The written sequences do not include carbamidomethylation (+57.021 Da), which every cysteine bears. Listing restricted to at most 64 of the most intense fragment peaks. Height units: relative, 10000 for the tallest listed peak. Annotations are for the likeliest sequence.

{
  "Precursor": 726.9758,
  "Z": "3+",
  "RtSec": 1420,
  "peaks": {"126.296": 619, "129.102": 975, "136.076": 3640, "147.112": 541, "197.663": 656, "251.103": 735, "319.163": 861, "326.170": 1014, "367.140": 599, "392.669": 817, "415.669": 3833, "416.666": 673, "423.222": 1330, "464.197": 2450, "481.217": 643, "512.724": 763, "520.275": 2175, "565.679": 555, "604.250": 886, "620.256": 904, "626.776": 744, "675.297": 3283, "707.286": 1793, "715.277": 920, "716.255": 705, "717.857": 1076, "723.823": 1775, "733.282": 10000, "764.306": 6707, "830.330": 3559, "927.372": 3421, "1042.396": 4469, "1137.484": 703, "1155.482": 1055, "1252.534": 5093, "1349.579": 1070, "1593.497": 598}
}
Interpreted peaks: 147.11: y1 +K, 319.16: y3 +DG, 620.26: y6 +GED, 707.29: y7 +S, 764.31: y8 +G, 1042.40: y10 +DY, 1155.48: y11 +L, 1349.58: y13 +PP, 675.30: y13++, 723.82: y14++ +P, 604.25: b5, 733.28: b6 +E, 367.14: b6++, 830.33: b7 +P, 415.67: b7++, 927.37: b8 +P, 464.20: b8++, 512.72: b9++ +P, 1252.53: b11 +LD, 626.78: b11++, 129.10: y1-H2O, 1137.48: y11-H2O, 715.28: b6-H2O, 716.26: b6-NH3, 326.17: PLD internal, 423.22: PPLD internal, 520.28: PPPLD internal, 136.08: imm(Y)
Candidate sequences:
1. KNDMDEPPPLDYGSGEDDGK (confidence 99%)
PTMs: none | Molecular formula: C90H135N23O38S | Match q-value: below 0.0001 | Protein: Chromodomain-helicase-DNA-binding protein 3 (CHD3, Q12873) | Position in protein: 584-603 | Protein's organism: Homo sapiens | Neutral mass: 2177.906 Da | Order not fixed by the main ion series: K1-D5, G15-D17, D18-G19

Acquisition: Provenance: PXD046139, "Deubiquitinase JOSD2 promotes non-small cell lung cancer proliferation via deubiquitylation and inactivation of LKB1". Sample species: Homo sapiens. The study asks how the deubiquitinase JOSD2 promotes non-small cell lung cancer growth, and it identifies LKB1 as a substrate whose kinase activity JOSD2 suppresses. The sample: material: cell lysate affinity pull-down. Peptides were generated by digestion with trypsin. Run on Q Exactive Plus, fragmented with HCD.